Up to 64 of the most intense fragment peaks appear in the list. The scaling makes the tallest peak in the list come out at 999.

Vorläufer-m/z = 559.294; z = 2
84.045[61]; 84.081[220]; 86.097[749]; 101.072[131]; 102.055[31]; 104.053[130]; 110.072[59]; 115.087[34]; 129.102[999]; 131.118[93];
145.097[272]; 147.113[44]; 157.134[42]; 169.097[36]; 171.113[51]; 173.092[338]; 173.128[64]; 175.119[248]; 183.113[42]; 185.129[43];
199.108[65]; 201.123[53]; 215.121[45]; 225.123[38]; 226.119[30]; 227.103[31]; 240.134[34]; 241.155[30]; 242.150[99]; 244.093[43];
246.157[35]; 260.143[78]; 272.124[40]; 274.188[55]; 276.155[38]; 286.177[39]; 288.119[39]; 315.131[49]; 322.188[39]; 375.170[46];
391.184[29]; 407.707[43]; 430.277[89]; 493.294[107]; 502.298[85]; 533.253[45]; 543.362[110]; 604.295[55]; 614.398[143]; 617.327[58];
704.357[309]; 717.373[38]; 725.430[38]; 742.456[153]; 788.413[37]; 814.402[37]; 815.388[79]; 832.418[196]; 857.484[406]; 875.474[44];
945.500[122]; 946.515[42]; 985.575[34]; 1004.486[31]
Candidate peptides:
1. TALQSDEVVR	high
Theoretical neutral mass: 1116.5775 Da | Share of listed intensity explained: 41% | Backbone bonds with an ion: 7 of 9 | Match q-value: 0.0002 | Source protein: xanthine dehydrogenase (MXAN_3143, Q1D7M7) | Organism: Myxococcus xanthus | Neutral mass: 1116.573 Da | Order taken from the database: T1-A2, E7-V8
Assigned peaks: imm(L/I) (86.097), b2+ (173.092), y6+ (704.357), a2+ (145.097), y1+ (175.119), y7+ (832.418), imm(Q) (101.072), y8+ (945.500), y4+ (502.298), y7-NH3+ (815.388), imm(E-H2O) (84.045), y5+ (617.327), y2+ (274.188), y7-H2O++ (407.707), b3+ (286.177), y7-H2O+ (814.402), imm(E) (102.055)

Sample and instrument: The origin of the sample is Myxococcus xanthus DK 1622. Sample conditions: strain: DK1622 derivative. Protein digestion was performed with trypsin. Measured on Q Exactive.